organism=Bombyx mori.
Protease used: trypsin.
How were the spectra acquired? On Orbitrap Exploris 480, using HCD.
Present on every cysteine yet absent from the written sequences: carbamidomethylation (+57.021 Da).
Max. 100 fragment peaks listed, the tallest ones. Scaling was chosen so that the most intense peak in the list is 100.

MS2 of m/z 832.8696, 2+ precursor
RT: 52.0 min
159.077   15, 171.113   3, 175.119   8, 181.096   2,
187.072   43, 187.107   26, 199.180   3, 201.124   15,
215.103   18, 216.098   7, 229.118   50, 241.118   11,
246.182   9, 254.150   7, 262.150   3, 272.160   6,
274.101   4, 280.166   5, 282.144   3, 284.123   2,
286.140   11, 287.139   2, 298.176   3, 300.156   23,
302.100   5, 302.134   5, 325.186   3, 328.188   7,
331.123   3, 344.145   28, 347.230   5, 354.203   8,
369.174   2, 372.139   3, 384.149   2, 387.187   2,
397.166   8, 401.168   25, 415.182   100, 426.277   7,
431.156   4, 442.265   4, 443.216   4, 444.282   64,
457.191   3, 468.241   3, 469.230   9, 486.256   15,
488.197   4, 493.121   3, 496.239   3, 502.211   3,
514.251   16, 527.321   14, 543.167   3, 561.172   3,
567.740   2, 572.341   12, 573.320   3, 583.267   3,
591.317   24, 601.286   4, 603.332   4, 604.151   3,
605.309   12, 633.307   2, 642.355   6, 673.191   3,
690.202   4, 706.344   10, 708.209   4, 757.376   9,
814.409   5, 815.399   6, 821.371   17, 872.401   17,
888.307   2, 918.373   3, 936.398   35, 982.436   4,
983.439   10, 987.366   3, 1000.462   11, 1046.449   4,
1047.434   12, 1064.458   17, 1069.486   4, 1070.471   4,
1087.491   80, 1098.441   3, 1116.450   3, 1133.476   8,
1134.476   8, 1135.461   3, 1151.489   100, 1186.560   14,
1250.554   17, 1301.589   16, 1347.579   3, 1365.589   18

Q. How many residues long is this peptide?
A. The peptide has 15 residues.

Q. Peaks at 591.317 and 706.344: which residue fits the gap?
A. gap=115.027; residue=aspartate (D); residue mass=115.027

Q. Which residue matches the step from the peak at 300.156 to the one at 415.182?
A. Peak-to-peak difference 115.026; matches aspartate (D), residue mass 115.027.

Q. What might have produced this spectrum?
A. ADIDVSQDDDM(ox)PTVK
Assignment confidence: secure
Close rivals: none in contention

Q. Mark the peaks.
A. y2 at 246.182 | y3 at 347.230 | y4 at 444.282 | y5 at 591.317 | y6 at 706.344 | y7 at 821.371 | y8 at 936.398 | y9 at 1064.458 | y10 at 1151.489 | y11 at 1250.554 | y12 at 1365.589 | b2 at 187.072 | b3 at 300.156 | b4 at 415.182 | b5 at 514.251 | b6 at 601.286 | y5-CH4SO at 527.321 | y7-CH4SO at 757.376 | y8-CH4SO at 872.401 | y9-CH4SO at 1000.462 | y9-H2O at 1046.449 | y9-NH3 at 1047.434 | y10-CH4SO at 1087.491 | y10-H2O at 1133.476 | y10-NH3^2+ at 567.740 | y11-CH4SO at 1186.560 | y12-CH4SO at 1301.589 | y12-H2O at 1347.579 | b3-H2O at 282.144 | b5-H2O at 496.239 | b6-H2O at 583.267 | a2 at 159.077 | a3 at 272.160 | a4 at 387.187 | a5 at 486.256 | int VS at 187.107 | int TV at 201.124 | int DV at 215.103 | int SQ at 216.098 | int DI at 229.118 | int PTV-H2O at 280.166 | int DVS-H2O at 284.123 | int PTV at 298.176 | int DVS at 302.134 | int IDV at 328.188 | int SQD at 331.123 | int DID at 344.145 | int DIDV at 443.216 | int DDDM(ox) at 493.121 | y10-H2O isotope at 1134.476